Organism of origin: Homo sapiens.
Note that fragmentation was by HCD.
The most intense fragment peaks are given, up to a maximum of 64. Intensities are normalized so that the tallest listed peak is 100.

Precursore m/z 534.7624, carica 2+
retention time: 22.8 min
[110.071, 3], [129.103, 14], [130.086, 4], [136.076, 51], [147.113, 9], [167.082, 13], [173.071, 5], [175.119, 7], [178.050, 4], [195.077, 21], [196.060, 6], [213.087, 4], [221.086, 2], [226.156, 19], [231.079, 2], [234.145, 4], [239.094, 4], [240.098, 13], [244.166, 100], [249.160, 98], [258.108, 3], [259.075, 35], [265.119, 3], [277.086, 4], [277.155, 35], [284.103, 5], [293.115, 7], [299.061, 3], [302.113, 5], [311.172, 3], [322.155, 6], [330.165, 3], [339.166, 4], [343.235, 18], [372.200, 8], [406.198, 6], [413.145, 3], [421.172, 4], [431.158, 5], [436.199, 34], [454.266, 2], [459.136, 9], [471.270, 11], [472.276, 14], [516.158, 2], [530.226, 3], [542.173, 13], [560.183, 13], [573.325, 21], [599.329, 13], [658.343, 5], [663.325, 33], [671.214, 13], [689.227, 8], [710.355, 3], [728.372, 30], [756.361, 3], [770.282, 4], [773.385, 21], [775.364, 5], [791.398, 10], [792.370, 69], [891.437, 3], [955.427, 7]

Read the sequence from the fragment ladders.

The neutral mass calculated from the precursor m/z 534.7624 and charge 2+ is 1067.510 Da.

The y ladder begins at 19.018 (water plus a proton) and is read from the C-terminus:
y1 175.119: +156.101 = R
y2 322.155: +147.036 = M(+15.99)
y3 436.199: +114.044 = N
y5 663.325: +227.126 = a gap consistent with A + R, or L/I + N, or Q + V
y6 792.370: +129.045 = E
y7 955.427: +163.057 = Y
From the last y ion up to MH+: 113.09 = L/I

From the N-terminus, the b series, with one proton (1.007) as its origin:
b2 277.155: +276.148 = a gap consistent with L/I + Y
b3 406.198: +129.043 = E

From these steps alone: LYE[gap 227.126]NM[Oxidation]R. L stands for leucine or isoleucine, which have the same mass.

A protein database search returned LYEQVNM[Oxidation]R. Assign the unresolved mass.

227.126 Da is QV, whose residues add up to 227.127.
Whole peptide: calculated 1067.507 Da, measured 1067.510.

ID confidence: firm, 99%
Ions assigned:
- Imm-Y, 136.076
- y1, 175.119
- a2, 249.160
- b2, 277.155
- y2, 322.155
- y3-CH4SO, 372.200
- b3, 406.198
- internal YEQ, 421.172
- y3, 436.199
- y4-CH4SO, 471.270
- y5-CH4SO, 599.329
- y5, 663.325
- y6-CH4SO, 728.372
- y6, 792.370
- y7-CH4SO, 891.437
- y7, 955.427